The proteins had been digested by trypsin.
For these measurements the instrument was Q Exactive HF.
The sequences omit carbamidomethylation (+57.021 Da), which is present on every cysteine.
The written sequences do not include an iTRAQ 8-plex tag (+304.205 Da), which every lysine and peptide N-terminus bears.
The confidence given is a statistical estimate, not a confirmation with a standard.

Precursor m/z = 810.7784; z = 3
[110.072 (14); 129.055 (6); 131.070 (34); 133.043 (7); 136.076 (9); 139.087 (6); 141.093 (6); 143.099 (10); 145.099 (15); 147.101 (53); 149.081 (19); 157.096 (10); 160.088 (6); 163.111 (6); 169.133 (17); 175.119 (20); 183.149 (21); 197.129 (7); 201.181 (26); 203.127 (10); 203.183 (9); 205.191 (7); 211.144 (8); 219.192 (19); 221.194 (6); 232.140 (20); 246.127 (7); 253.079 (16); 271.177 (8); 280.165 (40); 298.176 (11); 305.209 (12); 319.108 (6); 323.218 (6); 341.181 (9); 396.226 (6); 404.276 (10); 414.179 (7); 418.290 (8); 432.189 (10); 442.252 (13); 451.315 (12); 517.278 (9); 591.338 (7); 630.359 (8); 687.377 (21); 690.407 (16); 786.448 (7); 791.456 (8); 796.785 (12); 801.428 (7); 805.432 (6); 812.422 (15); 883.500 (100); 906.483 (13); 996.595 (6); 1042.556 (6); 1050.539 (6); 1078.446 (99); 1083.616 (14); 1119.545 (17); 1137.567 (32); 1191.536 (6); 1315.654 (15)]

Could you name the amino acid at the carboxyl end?
Arginine, symbol R.

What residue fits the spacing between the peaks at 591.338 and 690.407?
The match is valine (V): gap 99.069, residue mass 99.068.

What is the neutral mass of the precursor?
It is 2429.313 Da, since (m/z − 1.00728) × 3 gives that value.

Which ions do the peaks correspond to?
175.119 (y1 +R), 232.140 (y2 +G), 630.359 (y6), 687.377 (y7 +G), 786.448 (y8 +V), 883.500 (y9 +P), 442.252 (y9++), 996.595 (y10 +I), 1083.616 (y11 +S), 591.338 (b3 +GQT), 690.407 (b4 +V), 791.456 (b5 +T), 906.483 (b6 +D), 1050.539 (b8 +SG), 1137.567 (b9 +S), 1119.545 (b9-H2O), 280.165 (internal SPI-H2O), 298.176 (internal SPI), 341.181 (internal VGPS)

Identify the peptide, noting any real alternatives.
GQTVTDSGSPISIPVGPSTLGR
P(correct): 0.99
Next best: n/a

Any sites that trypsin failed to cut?
None.

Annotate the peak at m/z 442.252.
The peak at m/z 442.252 is assigned to y9++, which represents the last 9 residues (PVGPSTLGR), charge 2+.

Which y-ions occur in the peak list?
y1, y2, y6, y7, y8, y9, y10 and y11.